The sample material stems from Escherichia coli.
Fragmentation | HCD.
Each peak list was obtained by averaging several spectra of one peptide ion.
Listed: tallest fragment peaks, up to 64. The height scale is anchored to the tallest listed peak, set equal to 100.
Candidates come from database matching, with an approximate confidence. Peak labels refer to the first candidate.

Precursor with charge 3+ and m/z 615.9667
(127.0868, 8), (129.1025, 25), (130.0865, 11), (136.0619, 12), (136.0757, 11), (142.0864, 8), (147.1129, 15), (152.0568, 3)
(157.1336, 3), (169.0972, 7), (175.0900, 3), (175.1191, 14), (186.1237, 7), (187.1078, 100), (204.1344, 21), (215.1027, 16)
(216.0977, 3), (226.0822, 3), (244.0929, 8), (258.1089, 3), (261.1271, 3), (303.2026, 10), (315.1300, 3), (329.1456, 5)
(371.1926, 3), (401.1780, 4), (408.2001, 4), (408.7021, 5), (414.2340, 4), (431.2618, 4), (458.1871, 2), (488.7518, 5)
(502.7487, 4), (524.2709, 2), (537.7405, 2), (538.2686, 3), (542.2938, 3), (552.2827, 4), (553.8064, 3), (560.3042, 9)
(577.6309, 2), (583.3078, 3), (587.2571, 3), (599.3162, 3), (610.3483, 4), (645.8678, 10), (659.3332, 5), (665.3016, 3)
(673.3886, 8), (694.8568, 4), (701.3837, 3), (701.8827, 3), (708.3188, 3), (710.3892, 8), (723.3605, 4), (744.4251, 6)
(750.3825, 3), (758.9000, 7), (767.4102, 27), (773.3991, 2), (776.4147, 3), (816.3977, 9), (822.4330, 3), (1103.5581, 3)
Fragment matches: [(129.1025, "y1-H2O"), (130.0865, "y1-NH3"), (147.1129, "y1"), (186.1237, "y2-H2O"), (187.1078, "a2"), (204.1344, "y2"), (215.1027, "b2"), (216.0977, "int NE-CO"), (226.0822, "int NE-H2O"), (244.0929, "int NE"), (258.1089, "int EQ"), (303.2026, "y3"), (315.1300, "int NEA"), (329.1456, "b3"), (371.1926, "int IEQ"), (414.2340, "y4-NH3"), (431.2618, "y4"), (458.1871, "b4"), (502.7487, "b9-H3PO4^2"), (538.2686, "b10-H3PO4^2"), (542.2938, "y5-H2O"), (553.8064, "y10-H3PO4^2"), (560.3042, "y5"), (577.6309, "y15^3"), (583.3078, "p-H3PO4^3"), (587.2571, "b10^2"), (610.3483, "y11-H3PO4^2"), (645.8678, "y12-H3PO4^2"), (659.3332, "y11^2"), (673.3886, "y6"), (694.8568, "y12^2"), (708.3188, "b12^2"), (710.3892, "y13-H3PO4^2"), (723.3605, "b13-H3PO4^2"), (744.4251, "y7"), (767.4102, "y14-H3PO4^2"), (816.3977, "y14^2")]
Top candidate: DVNEAIRS[Phospho]HAIEQVGK, almost certain, 99%
Modifications: phosphorylation on S8
Molecular formula: C74H125N24O29P
Theoretical neutral mass: 1844.8782 Da
Explained intensity: 74%
Protein match: Ketol-acid reductoisomerase (NADP(+)) (ilvC, P05793)
Taxon: Escherichia coli
Order not shown by the fragments: I6-H9